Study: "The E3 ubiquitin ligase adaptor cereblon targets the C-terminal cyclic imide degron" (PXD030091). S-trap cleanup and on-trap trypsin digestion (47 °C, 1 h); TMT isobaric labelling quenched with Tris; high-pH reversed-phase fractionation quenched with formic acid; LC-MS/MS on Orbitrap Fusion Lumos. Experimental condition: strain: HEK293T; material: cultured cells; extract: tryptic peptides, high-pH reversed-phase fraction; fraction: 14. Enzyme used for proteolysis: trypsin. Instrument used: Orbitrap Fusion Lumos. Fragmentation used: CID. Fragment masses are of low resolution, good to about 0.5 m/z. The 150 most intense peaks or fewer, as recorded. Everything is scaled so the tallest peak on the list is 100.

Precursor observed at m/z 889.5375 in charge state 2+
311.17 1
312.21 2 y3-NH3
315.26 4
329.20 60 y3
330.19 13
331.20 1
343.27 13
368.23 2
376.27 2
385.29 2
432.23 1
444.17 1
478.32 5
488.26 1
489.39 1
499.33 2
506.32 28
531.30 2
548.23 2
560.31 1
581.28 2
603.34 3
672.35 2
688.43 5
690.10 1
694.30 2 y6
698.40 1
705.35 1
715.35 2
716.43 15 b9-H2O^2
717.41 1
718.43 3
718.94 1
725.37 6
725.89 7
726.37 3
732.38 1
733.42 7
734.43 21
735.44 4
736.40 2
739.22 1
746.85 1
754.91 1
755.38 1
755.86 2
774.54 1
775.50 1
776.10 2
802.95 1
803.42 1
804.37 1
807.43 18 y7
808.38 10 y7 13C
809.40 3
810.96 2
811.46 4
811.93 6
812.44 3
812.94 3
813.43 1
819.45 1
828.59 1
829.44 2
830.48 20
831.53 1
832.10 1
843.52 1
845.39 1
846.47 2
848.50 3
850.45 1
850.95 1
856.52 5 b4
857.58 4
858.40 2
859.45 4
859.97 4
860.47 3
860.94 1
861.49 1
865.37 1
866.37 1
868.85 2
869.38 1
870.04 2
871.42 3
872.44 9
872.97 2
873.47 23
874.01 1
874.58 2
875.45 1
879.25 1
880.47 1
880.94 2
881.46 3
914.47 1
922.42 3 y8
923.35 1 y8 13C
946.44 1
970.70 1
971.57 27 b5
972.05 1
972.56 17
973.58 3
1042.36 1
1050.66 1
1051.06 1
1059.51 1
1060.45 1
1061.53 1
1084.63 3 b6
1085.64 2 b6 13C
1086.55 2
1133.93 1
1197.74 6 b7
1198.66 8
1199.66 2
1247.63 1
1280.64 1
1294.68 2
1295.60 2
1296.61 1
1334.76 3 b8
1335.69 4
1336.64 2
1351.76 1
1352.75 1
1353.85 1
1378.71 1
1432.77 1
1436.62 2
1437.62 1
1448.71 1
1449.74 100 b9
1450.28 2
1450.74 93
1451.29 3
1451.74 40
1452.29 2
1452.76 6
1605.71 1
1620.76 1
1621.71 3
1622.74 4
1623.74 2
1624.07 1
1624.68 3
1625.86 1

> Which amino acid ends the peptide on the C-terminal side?
Arginine (R)

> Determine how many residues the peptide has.
It contains 12 residues.

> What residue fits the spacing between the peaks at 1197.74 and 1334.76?
That is a gap of 137.02, so it matches histidine (H) (residue mass 137.06).

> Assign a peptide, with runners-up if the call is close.
(+229.16)-GIVK(+229.16)DIIHDPGR, 0.98

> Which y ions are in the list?
y3, y6, y7 and y8.

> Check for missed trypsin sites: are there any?
1, located after K4.

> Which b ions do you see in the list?
b4, b5, b6, b7, b8 and b9.

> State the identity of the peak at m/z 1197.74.
The annotation at m/z 1197.74 is b7, which stands for the first 7 residues (GIVKDII), charge 1+.